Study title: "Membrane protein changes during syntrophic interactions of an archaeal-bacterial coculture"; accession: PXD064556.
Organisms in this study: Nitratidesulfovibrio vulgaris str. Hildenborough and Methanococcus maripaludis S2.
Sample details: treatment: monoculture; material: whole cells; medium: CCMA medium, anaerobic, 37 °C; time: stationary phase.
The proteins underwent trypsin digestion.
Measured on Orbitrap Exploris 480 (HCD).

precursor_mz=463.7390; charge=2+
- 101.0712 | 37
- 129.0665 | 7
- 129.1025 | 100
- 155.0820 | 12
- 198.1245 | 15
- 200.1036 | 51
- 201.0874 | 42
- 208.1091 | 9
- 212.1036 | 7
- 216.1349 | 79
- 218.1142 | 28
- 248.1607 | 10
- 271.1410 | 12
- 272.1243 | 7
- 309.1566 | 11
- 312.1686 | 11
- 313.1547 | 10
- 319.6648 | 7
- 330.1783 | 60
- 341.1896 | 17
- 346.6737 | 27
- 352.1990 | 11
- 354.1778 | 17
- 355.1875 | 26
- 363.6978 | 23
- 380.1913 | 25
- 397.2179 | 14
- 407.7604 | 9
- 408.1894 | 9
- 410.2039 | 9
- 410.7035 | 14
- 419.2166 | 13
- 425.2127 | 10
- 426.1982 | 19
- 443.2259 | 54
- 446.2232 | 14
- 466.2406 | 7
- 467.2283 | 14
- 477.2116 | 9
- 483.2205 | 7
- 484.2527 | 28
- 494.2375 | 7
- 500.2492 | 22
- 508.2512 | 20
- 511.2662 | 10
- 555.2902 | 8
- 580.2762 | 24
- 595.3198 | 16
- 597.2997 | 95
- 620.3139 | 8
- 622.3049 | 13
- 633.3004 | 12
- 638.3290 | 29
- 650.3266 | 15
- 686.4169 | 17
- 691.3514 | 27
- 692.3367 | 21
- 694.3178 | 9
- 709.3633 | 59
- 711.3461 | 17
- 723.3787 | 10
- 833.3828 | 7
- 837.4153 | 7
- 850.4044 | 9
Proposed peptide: SKNPGPGAQA
Estimated confidence: firm, 99%
Alternatives: none found
Calculated monoisotopic mass: 925.4617 Da; Precursor error: +1.8 ppm; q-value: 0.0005; Protein match: Small ribosomal subunit protein uS11 (rps11, Q6LXM9); Taxon: Methanococcus maripaludis
Peak identities: 101.0712 (imm Q), 129.0665 (int. GA), 155.0820 (int. PG), 198.1245 (b2-H2O), 200.1036 (y2-H2O), 201.0874 (y2-NH3), 212.1036 (int. NP), 216.1349 (b2), 218.1142 (y2), 271.1410 (y3-H2O), 272.1243 (y3-NH3), 309.1566 (int. PGPG), 312.1686 (b3-H2O), 313.1547 (b3-NH3), 319.6648 (b7(2+)), 330.1783 (b3), 346.6737 (b8-NH3(2+)), 354.1778 (int. PGAQ), 355.1875 (b8(2+)), 380.1913 (int. PGPGA), 397.2179 (int. KNPG), 410.2039 (b4-NH3), 410.7035 (b9-NH3(2+)), 419.2166 (b9(2+)), 426.1982 (y5-NH3), 443.2259 (y5), 466.2406 (b5-H2O), 467.2283 (b5-NH3), 483.2205 (y6-NH3), 484.2527 (b5), 500.2492 (y6), 508.2512 (int. PGPGAQ), 580.2762 (y7-NH3), 597.2997 (y7), 620.3139 (b7-H2O), 638.3290 (b7), 691.3514 (b8-H2O), 692.3367 (b8-NH3), 694.3178 (y8-NH3), 709.3633 (b8), 711.3461 (y8), 837.4153 (b9)